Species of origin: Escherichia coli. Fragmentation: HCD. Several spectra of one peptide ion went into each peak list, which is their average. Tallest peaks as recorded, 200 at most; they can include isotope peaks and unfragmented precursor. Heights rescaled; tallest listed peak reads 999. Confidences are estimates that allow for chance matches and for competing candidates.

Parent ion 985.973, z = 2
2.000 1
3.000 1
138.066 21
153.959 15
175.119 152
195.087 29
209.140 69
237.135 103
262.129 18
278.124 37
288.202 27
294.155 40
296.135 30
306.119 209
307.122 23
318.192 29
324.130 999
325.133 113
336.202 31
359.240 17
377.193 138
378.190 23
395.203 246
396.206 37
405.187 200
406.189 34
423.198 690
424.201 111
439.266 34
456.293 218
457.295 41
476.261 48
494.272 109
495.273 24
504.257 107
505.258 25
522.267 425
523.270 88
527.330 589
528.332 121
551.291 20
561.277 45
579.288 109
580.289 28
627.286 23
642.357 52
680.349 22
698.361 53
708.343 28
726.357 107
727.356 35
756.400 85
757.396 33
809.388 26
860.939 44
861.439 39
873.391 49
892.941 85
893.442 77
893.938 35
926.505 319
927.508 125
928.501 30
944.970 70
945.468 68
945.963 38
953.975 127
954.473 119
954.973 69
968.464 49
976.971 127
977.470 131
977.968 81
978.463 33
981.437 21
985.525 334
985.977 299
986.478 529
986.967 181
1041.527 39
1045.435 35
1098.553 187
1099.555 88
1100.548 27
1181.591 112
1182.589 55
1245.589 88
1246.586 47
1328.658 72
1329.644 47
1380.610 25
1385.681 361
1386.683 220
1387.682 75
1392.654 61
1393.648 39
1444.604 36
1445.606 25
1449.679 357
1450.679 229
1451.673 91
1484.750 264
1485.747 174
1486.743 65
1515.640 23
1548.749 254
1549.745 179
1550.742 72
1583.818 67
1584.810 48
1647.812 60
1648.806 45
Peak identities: y1 (175.12), internal GH (195.09), internal HV-CO (209.14), internal HV (237.14), y2 (288.20), internal GHV (294.16), a3 (296.14), b3-H2O (306.12), b3-H2O M+1 (307.12), b3 (324.13), b3 M+1 (325.13), internal HVV (336.20), y3 (359.24), a4 (395.20), a4 M+1 (396.21), b4-H2O (405.19), b4-H2O M+1 (406.19), b4 (423.20), b4 M+1 (424.20), y4-NH3 (439.27), y4 (456.29), y4 M+1 (457.30), a5 (494.27), a5 M+1 (495.27), b5-H2O (504.26), b5-H2O M+1 (505.26), b5 (522.27), b5 M+1 (523.27), y5 (527.33), y5 M+1 (528.33), a6 (551.29), b6-H2O (561.28), b6 (579.29), b6 M+1 (580.29), y6 (642.36), a7 (698.36), b7-H2O (708.34), b7 (726.36), b7 M+1 (727.36), y7 (756.40), y7 M+1 (757.40), b8-CH4SO (809.39), y17-CH4SO++ (860.94), y17-CH4SO++ M+1 (861.44), b8 (873.39), y17++ (892.94), y17++ M+1 (893.44), y17++ M+2 (893.94), y9 (926.51), y9 M+1 (927.51), y9 M+2 (928.50), p-CH4SO++ (953.98), p-CH4SO++ M+1 (954.47), p-CH4SO++ M+2 (954.97), p-H2O++ (976.97), p-H2O++ M+1 (977.47), p-H2O++ M+2 (977.97), p-H2O++ M+3 (978.46), b10-CH4SO (981.44), p++ (985.98), p++ M+1 (986.48), p++ M+2 (986.97), y10 (1041.53), b10 (1045.44), y11 (1098.55), y11 M+1 (1099.56), y11 M+2 (1100.55), y12-CH4SO (1181.59), y12-CH4SO M+1 (1182.59), y12 (1245.59), y12 M+1 (1246.59), y13-CH4SO (1328.66), y13-CH4SO M+1 (1329.64), b14-CH4SO (1380.61), y14-CH4SO (1385.68), y14-CH4SO M+1 (1386.68), y14-CH4SO M+2 (1387.68), y13 (1392.65), y13 M+1 (1393.65), b14 (1444.60), b14 M+1 (1445.61), y14 (1449.68), y14 M+1 (1450.68), b15-CH4SO (1451.67), y15-CH4SO (1484.75), y15-CH4SO M+1 (1485.75), y15-CH4SO M+2 (1486.74), b15 (1515.64), y15 (1548.75), y15 M+1 (1549.75), y15 M+2 (1550.74), y16-CH4SO (1583.82), y16-CH4SO M+1 (1584.81), y16 (1647.81), y16 M+1 (1648.81)
Interpretation: EGHVVGFM[+15.9949]GDGINDAPALR
Confidence: 99%
Close rivals: none
Modifications: oxidation on M8
Monoisotopic mass: 1969.9316 Da
Explained intensity: 93%
Taxon: Escherichia coli
Residues the ladder does not order: E1-G2, G11-I12